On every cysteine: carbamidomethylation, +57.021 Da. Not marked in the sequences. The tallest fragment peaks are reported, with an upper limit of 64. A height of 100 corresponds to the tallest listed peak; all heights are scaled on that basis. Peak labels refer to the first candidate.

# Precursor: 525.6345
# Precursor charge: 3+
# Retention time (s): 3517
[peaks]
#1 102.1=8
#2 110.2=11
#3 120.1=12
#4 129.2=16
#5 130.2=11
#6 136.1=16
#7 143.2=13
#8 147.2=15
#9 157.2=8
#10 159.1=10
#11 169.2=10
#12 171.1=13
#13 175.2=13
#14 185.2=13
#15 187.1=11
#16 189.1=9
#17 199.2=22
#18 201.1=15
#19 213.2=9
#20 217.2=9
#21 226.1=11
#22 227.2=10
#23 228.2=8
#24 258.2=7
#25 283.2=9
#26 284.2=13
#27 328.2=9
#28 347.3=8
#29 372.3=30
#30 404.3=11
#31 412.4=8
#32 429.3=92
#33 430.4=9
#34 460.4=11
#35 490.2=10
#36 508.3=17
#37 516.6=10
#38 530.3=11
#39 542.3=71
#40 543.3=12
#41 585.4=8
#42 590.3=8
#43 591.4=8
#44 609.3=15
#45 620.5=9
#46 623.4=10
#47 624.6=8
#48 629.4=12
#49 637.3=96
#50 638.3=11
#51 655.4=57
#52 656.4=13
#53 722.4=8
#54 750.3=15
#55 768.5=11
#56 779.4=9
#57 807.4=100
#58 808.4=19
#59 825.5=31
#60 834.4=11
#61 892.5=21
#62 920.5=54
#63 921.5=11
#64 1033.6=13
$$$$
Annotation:
ion	m/z
y1 +K	147.2
y3 +PQ	372.3
y4 +G	429.3
y5 +I	542.3
y6 +I	655.4
y6++	328.2
y7 +I	768.5
y8 +G	825.5
b4	508.3
b5 +E	637.3
b6 +I	750.3
b7 +G	807.4
b8 +I	920.5
b9 +I	1033.6
y2-NH3	258.2
b4-H2O	490.2
a5	609.3
a6	722.4
b7++ or b3-NH3	404.3
immonium Y	136.1
y4 isotope	430.4
y5 isotope	543.3
b5 isotope	638.3
y6 isotope	656.4
b7 isotope	808.4
b8 isotope	921.5
Peptide matches:
1) RYTSEIGIIIGPQK - 0.99
Chemical formula: C71H119N19O21
Precursor mass error: -0.7 ppm
Intensity explained: 64%
Backbone bonds with an ion: 9 of 13
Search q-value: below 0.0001
Precursor neutral mass: 1573.882 Da
Order taken from the database: R1-S4, P12-Q13

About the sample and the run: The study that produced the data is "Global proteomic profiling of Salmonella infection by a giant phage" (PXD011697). Source organism: Salmonella phage SPN3US. Sample conditions: material: cells; medium: M9CA medium with glucose. Protease: trypsin. Instrument: Orbitrap Fusion Lumos. The fragment scans are low resolution (about ±0.5 m/z).